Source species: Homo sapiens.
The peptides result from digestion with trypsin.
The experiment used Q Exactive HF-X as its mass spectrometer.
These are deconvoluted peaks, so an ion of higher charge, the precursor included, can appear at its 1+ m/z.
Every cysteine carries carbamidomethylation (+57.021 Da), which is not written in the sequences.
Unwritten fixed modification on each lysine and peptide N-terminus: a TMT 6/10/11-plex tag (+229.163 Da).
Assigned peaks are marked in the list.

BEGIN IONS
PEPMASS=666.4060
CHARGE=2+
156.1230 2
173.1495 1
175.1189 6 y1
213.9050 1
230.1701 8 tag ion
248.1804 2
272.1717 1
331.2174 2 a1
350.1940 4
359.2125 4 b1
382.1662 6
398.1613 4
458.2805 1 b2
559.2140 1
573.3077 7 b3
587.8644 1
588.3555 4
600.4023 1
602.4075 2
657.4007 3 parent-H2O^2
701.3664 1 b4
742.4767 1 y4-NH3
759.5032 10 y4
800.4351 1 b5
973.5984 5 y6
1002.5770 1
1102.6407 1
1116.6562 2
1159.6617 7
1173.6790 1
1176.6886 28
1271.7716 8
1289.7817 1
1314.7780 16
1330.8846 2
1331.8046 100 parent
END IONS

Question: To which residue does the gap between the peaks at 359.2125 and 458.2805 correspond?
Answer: A residue mass of 99.0684, that of valine (V), matches the observed gap of 99.0680.

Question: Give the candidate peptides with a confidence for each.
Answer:
* EVDQVKR, confident

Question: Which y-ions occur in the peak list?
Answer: y1, y4 and y6.

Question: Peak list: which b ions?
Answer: b1, b2, b3, b4 and b5.

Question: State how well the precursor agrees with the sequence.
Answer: theoretical_mz=666.4060; error=0.0 ppm.

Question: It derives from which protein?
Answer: Marginal zone B- and B1-cell-specific protein (MZB1, Q8WU39), residues 106 to 112.